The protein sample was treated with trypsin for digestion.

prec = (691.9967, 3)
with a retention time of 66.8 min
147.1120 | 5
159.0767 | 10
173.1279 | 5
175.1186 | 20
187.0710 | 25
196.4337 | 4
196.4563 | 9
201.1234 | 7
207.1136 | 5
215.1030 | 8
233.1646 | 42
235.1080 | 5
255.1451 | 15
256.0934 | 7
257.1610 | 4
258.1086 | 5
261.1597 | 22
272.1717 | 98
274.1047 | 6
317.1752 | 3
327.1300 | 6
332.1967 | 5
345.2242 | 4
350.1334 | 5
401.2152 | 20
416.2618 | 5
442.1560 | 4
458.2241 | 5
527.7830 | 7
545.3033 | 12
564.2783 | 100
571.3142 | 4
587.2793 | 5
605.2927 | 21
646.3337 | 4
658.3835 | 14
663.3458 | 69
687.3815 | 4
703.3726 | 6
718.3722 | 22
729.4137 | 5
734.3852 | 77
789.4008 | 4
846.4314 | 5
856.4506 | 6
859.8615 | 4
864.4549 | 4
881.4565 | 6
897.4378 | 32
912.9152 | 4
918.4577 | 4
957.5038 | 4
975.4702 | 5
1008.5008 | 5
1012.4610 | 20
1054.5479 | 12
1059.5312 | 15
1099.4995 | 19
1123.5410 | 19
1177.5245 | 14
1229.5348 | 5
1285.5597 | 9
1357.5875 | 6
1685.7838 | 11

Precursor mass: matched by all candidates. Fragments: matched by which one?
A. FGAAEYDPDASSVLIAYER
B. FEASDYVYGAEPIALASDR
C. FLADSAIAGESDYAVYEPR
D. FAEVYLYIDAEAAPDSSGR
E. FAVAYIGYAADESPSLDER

C fits best. Matched b and y ions by option: 1 for A, 1 for B, 18 for C, 1 for D and 2 for E.

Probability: 99%
Ions assigned: y_1 (175.1186), y_2 (272.1717), y_3 (401.2152), y_4 (564.2783), y_5 (663.3458), y_6 (734.3852), y_7 (897.4378), y_8 (1012.4610), y_9 (1099.4995), y_11 (1285.5597), b_2 (261.1597), b_3 (332.1967), b_6 (605.2927), b_7 (718.3722), b_8 (789.4008), b_9 (846.4314), b_10 (975.4702), b_12 (1177.5245), y_2-NH3 (255.1451), b_6-H2O (587.2793), a_2 (233.1646), int(SA) (159.0767), int(AD) (187.0710), int(YA-CO) (207.1136), int(YA) (235.1080), int(ADS-H2O) (256.0934), int(AGE) (258.1086), int(ADS) (274.1047), int(DYA) (350.1334)